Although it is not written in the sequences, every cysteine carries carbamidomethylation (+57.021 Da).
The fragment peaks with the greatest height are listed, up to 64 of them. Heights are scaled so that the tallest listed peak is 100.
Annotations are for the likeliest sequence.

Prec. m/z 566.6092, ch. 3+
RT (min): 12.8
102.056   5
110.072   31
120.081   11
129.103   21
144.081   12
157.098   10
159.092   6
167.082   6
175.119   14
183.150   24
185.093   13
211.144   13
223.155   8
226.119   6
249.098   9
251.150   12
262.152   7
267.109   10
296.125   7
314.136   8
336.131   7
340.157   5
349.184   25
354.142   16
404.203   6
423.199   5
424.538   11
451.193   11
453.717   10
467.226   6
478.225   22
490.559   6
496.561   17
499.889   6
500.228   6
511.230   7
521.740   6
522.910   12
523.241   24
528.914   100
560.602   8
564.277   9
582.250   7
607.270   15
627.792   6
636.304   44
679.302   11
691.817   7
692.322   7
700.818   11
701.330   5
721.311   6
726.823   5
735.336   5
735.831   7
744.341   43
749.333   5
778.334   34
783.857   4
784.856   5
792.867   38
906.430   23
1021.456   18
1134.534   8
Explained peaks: 528.914 (y14³⁺) | 636.304 (y11²⁺) | 744.341 (y13²⁺) | 792.867 (y14²⁺) | 778.334 (y7) | 110.072 (immonium H) | 349.184 (y3) | 183.150 (a2) | 906.430 (y8) | 478.225 (y4) | 1021.456 (y9) | 496.561 (y13³⁺) | 354.142 (int(SEH)) | 607.270 (y5) | 175.119 (y1) | 185.093 (int(PS)) | 211.144 (b2) | 251.150 (int(HL)) | 700.818 (y12²⁺) | 451.193 (int(PSEH)) | 679.302 (int(PSEHLD)) | 267.109 (int(EH)) | 157.098 (int(PS-CO)) | 453.717 (y8²⁺) | 249.098 (int(EH-H2O)) | 564.277 (b5) | 223.155 (int(HL-CO)) | 1134.534 (y10) | 560.602 (prec-H2O³⁺) | 314.136 (int(PSE)) | 511.230 (y9²⁺) | 262.152 (y2) | 336.131 (int(SEH-H2O)) | 296.125 (int(PSE-H2O)) | 692.322 (y12-H2O²⁺ isotope) | 691.817 (y12-H2O²⁺) | 735.831 (y13-NH3²⁺) | 627.792 (y11-NH3²⁺) | 467.226 (int(SEHL)) | 167.082 (int(PS-H2O)) | 721.311 (y6) | 102.056 (immonium E) | 735.336 (y13-H2O²⁺) | 783.857 (y14-H2O²⁺)
Best match: LPSEHLDKGNEESSR (99%)
Modified residues: none; Chemical formula: C69H112N22O28; Precursor neutral mass: 1696.806 Da; Order taken from the database: none

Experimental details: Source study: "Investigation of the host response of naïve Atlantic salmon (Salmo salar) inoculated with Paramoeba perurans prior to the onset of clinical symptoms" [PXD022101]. The sample comes from Salmo salar. Experimental condition: material: blood serum. Digestion: trypsin. Instrument: Q Exactive, HCD.